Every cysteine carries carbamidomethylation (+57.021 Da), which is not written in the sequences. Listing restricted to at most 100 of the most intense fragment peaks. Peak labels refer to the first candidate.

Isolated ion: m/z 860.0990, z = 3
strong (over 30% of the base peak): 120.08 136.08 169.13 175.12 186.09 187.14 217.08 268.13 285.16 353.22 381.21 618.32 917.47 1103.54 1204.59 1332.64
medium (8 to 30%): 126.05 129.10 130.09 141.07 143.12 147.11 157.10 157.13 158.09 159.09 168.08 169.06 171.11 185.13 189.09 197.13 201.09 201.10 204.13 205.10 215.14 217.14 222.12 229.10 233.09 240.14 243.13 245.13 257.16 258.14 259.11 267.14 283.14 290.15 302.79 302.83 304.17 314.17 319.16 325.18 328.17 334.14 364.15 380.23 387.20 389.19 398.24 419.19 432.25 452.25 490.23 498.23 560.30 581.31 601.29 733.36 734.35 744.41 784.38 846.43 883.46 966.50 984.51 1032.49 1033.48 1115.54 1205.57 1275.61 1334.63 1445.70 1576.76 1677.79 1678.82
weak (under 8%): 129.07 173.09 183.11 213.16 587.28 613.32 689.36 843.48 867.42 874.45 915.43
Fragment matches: imm. F = 120.08 | int GA = 129.07 | int GV-CO = 129.10 | int IG-CO = 143.12 | int GV = 157.10 | int LA-CO = 157.13 | a2 = 158.09 | b2-H2O = 168.08 | b2-NH3 = 169.06 | int IG = 171.11 | int AT = 173.09 | y1 = 175.12 | int LA = 185.13 | b2 = 186.09 | int AE = 201.09 | int FG = 205.10 | int VL = 213.16 | int MI-CO = 217.14 | int TM = 233.09 | int GVT-H2O = 240.14 | int MI = 245.13 | a3 = 257.16 | int GVT = 258.14 | b3-H2O = 267.14 | b3-NH3 = 268.13 | b3 = 285.16 | y2 = 290.15 | int FGV = 304.17 | int LAE = 314.17 | int EFG = 334.14 | b4-H2O = 380.23 | b4-NH3 = 381.21 | int GVTM = 389.19 | b4 = 398.24 | y3 = 419.19 | b5-NH3 = 452.25 | y4 = 490.23 | y5-NH3 = 601.29 | y5 = 618.32 | y6 = 733.36 | y7 = 846.43 | b9-H2O = 883.46 | y8 = 917.47 | b10-H2O = 984.51 | y9 = 1032.49 | y10 = 1103.54 | b11-H2O = 1115.54 | y11 = 1204.59 | y12 = 1275.61 | y13 = 1332.64 | y14 = 1445.70 | y15 = 1576.76 | y16 = 1677.79
Putative peptide: QGVLAEFGVTMIGATADAIDKAEDR (confidence 99%)
Theoretical neutral mass: 2577.2745 Da
Backbone bonds with an ion: 19 of 24
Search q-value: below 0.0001
Protein match: Carbamoyl phosphate synthase large chain (carB, B4F2U1)
Position in protein: 105-129
Neutral mass: 2577.275 Da

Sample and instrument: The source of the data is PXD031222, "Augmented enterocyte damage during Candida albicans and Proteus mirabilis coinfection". Species listed for the study: Candida albicans and Proteus mirabilis HI4320. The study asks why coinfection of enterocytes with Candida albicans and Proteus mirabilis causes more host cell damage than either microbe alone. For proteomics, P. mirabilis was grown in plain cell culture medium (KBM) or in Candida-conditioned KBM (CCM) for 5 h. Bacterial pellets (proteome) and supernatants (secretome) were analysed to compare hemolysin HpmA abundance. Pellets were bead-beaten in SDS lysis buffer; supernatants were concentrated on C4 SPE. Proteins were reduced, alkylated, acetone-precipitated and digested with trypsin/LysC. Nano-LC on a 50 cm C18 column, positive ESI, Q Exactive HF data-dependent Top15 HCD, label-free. Sample conditions: strain: HI4320; medium: KBM cell culture medium; treatment: none (unconditioned medium); time: 5 h. The protease here was trypsin. The experiment used Q Exactive HF as its mass spectrometer.